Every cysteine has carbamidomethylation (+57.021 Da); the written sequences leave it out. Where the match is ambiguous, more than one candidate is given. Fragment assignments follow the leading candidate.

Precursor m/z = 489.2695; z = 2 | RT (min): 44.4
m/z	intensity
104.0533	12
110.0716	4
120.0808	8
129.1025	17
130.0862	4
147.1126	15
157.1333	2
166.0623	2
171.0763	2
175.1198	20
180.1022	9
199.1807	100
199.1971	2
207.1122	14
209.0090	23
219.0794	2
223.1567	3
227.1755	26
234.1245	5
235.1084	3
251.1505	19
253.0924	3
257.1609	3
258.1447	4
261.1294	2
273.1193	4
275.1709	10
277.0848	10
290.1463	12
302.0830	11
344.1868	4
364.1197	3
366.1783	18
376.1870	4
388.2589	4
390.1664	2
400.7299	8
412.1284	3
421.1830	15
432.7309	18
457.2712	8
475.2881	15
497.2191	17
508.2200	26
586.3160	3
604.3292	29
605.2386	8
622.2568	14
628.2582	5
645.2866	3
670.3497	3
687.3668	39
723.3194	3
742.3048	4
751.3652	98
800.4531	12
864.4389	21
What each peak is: 104.0533 [imm M], 129.1025 [y1-H2O], 130.0862 [y1-NH3], 147.1126 [y1], 199.1807 [a2], 227.1755 [b2], 257.1609 [y2-H2O], 258.1447 [y2-NH3], 275.1709 [y2], 277.0848 [internal M(+15.99)E], 344.1868 [y6-CH4SO++], 364.1197 [internal M(+15.99)ES], 376.1870 [y6++], 388.2589 [y3], 390.1664 [internal LM(+15.99)E], 400.7299 [y7-CH4SO++], 432.7309 [y7++], 457.2712 [y4-H2O], 475.2881 [y4], 586.3160 [y5-H2O], 604.3292 [y5], 687.3668 [y6-CH4SO], 751.3652 [y6], 800.4531 [y7-CH4SO]
Matches: {"LLM(+15.99)ESLQK": "99%"}
Molecular formula: C42H76N10O14S; Calculated mass: 976.5263 Da; Precursor error: -1.9 ppm; Matched intensity: 61%; Backbone bonds with an ion: 7 of 7; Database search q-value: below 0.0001; Source protein: Aspartyl/glutamyl-tRNA(Asn/Gln) amidotransferase subunit B (gatB, A0A3Q8CX12); Measured neutral mass: 976.524 Da

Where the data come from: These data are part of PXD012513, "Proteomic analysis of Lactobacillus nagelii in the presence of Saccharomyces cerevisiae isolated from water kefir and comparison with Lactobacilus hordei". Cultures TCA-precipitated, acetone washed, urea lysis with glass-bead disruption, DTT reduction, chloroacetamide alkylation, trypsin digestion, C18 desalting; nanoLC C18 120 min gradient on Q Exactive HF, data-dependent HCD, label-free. Sample conditions: organism: Liquorilactobacillus hordei; strain: TMW 1.1822; material: whole culture cells; treatment: none (single culture); time: 10 hour; medium: water kefir medium. Enzyme used for proteolysis: trypsin. Precursors were fragmented using HCD; instrument: Q Exactive HF.